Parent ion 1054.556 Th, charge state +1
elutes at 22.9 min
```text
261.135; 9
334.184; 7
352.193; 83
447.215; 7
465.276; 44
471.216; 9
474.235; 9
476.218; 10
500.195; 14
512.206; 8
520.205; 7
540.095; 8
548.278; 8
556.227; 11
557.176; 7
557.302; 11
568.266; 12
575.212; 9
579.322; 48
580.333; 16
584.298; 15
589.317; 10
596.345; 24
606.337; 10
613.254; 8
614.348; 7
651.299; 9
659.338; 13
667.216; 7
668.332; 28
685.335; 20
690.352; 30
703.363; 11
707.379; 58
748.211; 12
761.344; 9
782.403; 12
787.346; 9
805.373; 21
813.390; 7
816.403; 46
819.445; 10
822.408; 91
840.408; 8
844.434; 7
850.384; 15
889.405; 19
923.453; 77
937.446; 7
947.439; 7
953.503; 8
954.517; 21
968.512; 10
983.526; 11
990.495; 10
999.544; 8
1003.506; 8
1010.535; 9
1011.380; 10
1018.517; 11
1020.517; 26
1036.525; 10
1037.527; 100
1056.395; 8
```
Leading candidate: THLLNQDTL, secure
Calculated mass: 1053.5455 Da
Intensity explained: 52%
Protein match: Kelch-like protein 7 (KLHL7, Q8IXQ5)
Fragment annotation:
b3: 352.19
b4: 465.28
int. LNQD: 471.22
b5: 579.32
b5 M+1: 580.33
y6-H2O: 685.34
b6-NH3: 690.35
y6: 703.36
b6: 707.38
b7-NH3: 805.37
b7: 822.41
b8: 923.45
y8: 953.50
parent-H2O: 1036.53
parent-NH3: 1037.53

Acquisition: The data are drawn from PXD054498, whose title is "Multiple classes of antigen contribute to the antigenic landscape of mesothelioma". The sample derives from Homo sapiens. Sample details: material: pleural effusion cells; clinical group: epithelioid malignant pleural mesothelioma; extract: HLA class I peptides (W6/32 immunoprecipitation). The experiment did not involve protease digestion of the sample. MS/MS acquired on Bruker Daltonics timsTOF series.